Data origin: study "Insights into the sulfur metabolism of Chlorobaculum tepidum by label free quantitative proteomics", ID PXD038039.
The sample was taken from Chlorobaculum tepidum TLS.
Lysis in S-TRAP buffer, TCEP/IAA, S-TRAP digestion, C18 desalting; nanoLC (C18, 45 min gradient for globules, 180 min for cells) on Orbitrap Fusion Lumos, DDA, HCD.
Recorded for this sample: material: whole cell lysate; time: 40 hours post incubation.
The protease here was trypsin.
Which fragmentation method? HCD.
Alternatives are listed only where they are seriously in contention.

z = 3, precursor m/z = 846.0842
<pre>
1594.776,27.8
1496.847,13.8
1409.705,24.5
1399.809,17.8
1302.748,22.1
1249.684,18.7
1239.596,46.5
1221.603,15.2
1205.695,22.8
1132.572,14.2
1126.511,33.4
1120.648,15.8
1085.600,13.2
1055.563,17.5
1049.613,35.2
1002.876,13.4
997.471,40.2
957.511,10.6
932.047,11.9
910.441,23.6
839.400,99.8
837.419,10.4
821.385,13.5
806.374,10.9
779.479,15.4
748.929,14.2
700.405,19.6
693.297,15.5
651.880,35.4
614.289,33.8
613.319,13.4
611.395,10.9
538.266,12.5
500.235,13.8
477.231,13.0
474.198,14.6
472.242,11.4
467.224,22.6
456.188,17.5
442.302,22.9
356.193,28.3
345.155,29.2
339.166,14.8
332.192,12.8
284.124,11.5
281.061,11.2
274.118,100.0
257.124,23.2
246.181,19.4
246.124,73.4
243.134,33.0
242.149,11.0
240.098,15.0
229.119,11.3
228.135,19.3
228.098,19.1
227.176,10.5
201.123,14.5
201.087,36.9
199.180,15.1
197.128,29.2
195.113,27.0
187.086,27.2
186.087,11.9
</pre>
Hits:
#1 SWAEVQQINAGLLESAPQHTNDK | almost certain, 99%
Molecular formula: C109H170N32O38
Mass error: -1.8 ppm
Share of listed intensity explained: 56%
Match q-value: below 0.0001
Residues whose order the peaks leave open: S1-W2, V5-I8, N9-A10, G11-L12, P17-Q18, T20-K23
What each peak is:
<pre>
1594.776,27.8 y15
1496.847,13.8 ?
1409.705,24.5 y13
1399.809,17.8 ?
1302.748,22.1 ?
1249.684,18.7 ?
1239.596,46.5 y11
1221.603,15.2 ?
1205.695,22.8 ?
1132.572,14.2 ?
1126.511,33.4 y10
1120.648,15.8 ?
1085.600,13.2 ?
1055.563,17.5 ?
1049.613,35.2 ?
1002.876,13.4 ?
997.471,40.2 y9
957.511,10.6 ?
932.047,11.9 ?
910.441,23.6 y8
839.400,99.8 y7
837.419,10.4 ?
821.385,13.5 y7-H2O
806.374,10.9 ?
779.479,15.4 ?
748.929,14.2 ?
700.405,19.6 ?
693.297,15.5 internal-PQHTND
651.880,35.4 ?
614.289,33.8 y5
613.319,13.4 ?
611.395,10.9 ?
538.266,12.5 ?
500.235,13.8 ?
477.231,13.0 y4
474.198,14.6 b4
472.242,11.4 ?
467.224,22.6 ?
456.188,17.5 b4-H2O
442.302,22.9 ?
356.193,28.3 internal-VQQ
345.155,29.2 b3
339.166,14.8 ?
332.192,12.8 ?
284.124,11.5 ?
281.061,11.2 ?
274.118,100.0 b2
257.124,23.2 internal-QQ
246.181,19.4 ?
246.124,73.4 a2
243.134,33.0 internal-LE
242.149,11.0 internal-QI
240.098,15.0 ?
229.119,11.3 internal-EV
228.135,19.3 internal-VQ
228.098,19.1 ?
227.176,10.5 internal-LL
201.123,14.5 internal-EV-CO
201.087,36.9 internal-AE
199.180,15.1 internal-LL-CO
197.128,29.2 ?
195.113,27.0 ?
187.086,27.2 ?
186.087,11.9 internal-NA
</pre>